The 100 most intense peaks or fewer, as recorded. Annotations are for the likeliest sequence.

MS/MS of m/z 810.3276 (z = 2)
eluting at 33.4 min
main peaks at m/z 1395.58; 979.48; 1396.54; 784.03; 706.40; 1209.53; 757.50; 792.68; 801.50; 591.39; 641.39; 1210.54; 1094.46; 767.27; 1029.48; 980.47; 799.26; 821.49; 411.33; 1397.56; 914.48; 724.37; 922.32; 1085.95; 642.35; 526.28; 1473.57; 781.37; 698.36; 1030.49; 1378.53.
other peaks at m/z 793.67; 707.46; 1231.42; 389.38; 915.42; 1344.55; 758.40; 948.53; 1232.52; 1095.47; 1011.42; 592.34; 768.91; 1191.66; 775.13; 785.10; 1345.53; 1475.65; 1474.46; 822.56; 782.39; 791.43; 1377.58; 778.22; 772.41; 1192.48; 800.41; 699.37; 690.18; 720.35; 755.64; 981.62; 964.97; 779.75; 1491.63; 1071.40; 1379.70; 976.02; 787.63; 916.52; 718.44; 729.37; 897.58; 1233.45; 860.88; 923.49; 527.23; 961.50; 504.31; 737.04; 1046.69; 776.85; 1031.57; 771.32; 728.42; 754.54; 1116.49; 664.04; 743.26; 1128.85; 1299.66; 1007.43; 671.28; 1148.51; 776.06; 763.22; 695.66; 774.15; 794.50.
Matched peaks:
389.38  y3
504.31  y4
591.39  y5
706.40  y6
821.49  y7
922.32  y8
979.48  y9
1094.46  y10
1209.53  y11
1395.58  y12
767.27  y13 2+
411.33  b3
526.28  b4
641.39  b5
698.36  b6
799.26  b7
914.48  b8
1029.48  b9
1116.49  b10
1231.42  b11
1344.55  b12
1473.57  b13
961.50  y9-H2O
1377.58  y12-H2O
1378.53  y12-NH3
781.37  b7-H2O
1011.42  b9-H2O
801.50  p-H2O 2+
527.23  b4 isotope
592.34  y5 isotope
642.35  b5 isotope
699.37  b6 isotope
707.46  y6 isotope
782.39  b7-H2O isotope
800.41  b7 isotope
822.56  y7 isotope
915.42  b8 isotope
923.49  y8 isotope
980.47  y9 isotope
1030.49  b9 isotope
1095.47  y10 isotope
1210.54  y11 isotope
1232.52  b11 isotope
1345.53  b12 isotope
1379.70  y12-NH3 isotope
1396.54  y12 isotope
1474.46  b13 isotope
Peptide candidates:
1. SHWDDGTN[Deamidated]DSDLEK, 99%
Modified residues: deamidation on N8
Molecular formula: C66H94N18O30
Monoisotopic mass: 1618.6383 Da
Error: +1.4 ppm
Cleavages seen: 13 of 13
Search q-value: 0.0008
Taxon: Mus musculus
Measured neutral mass: 1618.641 Da

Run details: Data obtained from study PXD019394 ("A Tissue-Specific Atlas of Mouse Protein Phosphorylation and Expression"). The sample was obtained from Mus musculus. Conditions of this sample: run type: fraction series; material: brain; extract: whole proteome, in-gel tryptic digest; fraction: 1. The protease used was trypsin. Instrument and fragmentation method: LTQ Orbitrap, CID. Fragment tolerance: 0.5 m/z.